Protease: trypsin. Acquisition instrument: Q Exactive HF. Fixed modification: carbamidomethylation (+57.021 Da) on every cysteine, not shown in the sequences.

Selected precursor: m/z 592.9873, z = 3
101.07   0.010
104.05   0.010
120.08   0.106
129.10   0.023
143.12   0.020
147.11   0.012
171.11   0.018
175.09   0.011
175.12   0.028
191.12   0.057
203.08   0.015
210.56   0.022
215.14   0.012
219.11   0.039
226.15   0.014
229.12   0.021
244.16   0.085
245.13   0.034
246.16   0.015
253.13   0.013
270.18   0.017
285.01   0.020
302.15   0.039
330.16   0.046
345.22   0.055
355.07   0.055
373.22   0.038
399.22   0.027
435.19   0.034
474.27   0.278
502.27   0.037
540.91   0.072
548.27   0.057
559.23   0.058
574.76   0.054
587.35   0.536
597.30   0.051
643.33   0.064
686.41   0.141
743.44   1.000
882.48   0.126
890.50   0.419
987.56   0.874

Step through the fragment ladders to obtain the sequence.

With a charge of 3+, the precursor at m/z 592.9873 amounts to 1775.940 Da as a neutral molecule.

y series | from C-terminus | start H2O + H+ (19.018):
y1 175.12: +156.10 = R
y2 246.16: +71.04 = A
y3 345.22: +99.06 = V
y4 474.27: +129.05 = E
y5 587.35: +113.08 = L/I
y6 686.41: +99.06 = V
y7 743.44: +57.03 = G
y8 890.50: +147.06 = F
y9 987.56: +97.06 = P
MH+ - last y ion: 789.39 = a gap of unknown composition

b-ion series, N-terminus onward, starting at 1.007 (a proton):
b2 219.11: +218.10 = a gap consistent with A + F
b4 435.19: +216.08 = a gap consistent with D + T, or E + S
b5 548.27: +113.08 = L/I

Across the two ladders, b 548.27 to the complement of y 987.56: 242.12 = a gap consistent with E + L/I, or K + N

These singly charged ions give only part of the sequence: <gap 218.10><gap 216.08>L<gap 242.12>PFGVLEVAR. Each L may be isoleucine.

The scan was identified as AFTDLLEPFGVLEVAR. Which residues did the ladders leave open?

218.10 Da is AF, whose residues add up to 218.106.
216.08 Da is TD, whose residues add up to 216.075.
242.12 Da is LE, whose residues add up to 242.127.
The whole peptide comes to 1775.946 Da, against 1775.940 measured.

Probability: 0.99
Fragment ions: imm. F 120.08; internal VA-CO 143.12; internal VA 171.11; y1 175.12; a2 191.12; b2 219.11; internal DL 229.12; internal PF 245.13; y2 246.16; internal GVL 270.18; b3-H2O 302.15; internal TDL 330.16; y3 345.22; internal GVLE 399.22; b4 435.19; y4 474.27; b5 548.27; y5 587.35; b6-H2O 643.33; y6 686.41; y7 743.44; y8 890.50; y9 987.56